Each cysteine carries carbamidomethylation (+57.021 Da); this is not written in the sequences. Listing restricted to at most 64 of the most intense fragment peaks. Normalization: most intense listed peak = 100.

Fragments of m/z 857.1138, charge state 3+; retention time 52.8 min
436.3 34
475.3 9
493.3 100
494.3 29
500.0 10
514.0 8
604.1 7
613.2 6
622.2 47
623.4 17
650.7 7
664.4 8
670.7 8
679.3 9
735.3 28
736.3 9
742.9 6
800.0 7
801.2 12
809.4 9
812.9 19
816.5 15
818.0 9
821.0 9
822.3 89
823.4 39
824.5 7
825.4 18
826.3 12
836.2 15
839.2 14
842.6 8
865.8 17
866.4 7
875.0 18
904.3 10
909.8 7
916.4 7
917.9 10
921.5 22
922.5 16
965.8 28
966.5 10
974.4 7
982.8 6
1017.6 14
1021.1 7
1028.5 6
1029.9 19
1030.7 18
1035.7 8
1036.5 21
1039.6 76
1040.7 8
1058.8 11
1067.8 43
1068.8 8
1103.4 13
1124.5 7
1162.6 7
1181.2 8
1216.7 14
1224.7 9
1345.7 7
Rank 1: ATIDVSGPK[Label:13C(6)]LDIETSDVSLEGPEGK[Label:13C(6)]
Confidence: 0.99
Lower-ranked matches: none
Elemental formula: C97[13C]12H181N27O43 | Precursor error: -0.5 ppm | Protein's organism: Mus musculus
Annotation:
- y5, 493.3
- y8, 822.3
- y6, 622.2
- b21²⁺, 1067.8
- y8 isotope, 823.4
- y4, 436.3
- y5 isotope, 494.3
- y7, 735.3
- y9, 921.5
- y10, 1036.5
- b16²⁺, 825.4
- y6 isotope, 623.4
- y9 isotope, 922.5
- b12, 1216.7
- b11, 1103.4
- b18²⁺, 917.9
- y7 isotope, 736.3
- y12, 1224.7
- b13-H2O²⁺, 664.4
- y20²⁺, 1035.7
- b13, 1345.7
- b19²⁺, 974.4
- y23³⁺, 800.0
- y12²⁺, 613.2

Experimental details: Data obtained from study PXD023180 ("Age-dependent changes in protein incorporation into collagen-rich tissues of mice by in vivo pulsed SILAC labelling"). The sample comes from Mus musculus. The sample: treatment: pulsed SILAC heavy lysine diet. Digestion was done with trypsin. Precursors were fragmented using CID. Fragments were measured at unit resolution, so match them within 0.5 m/z.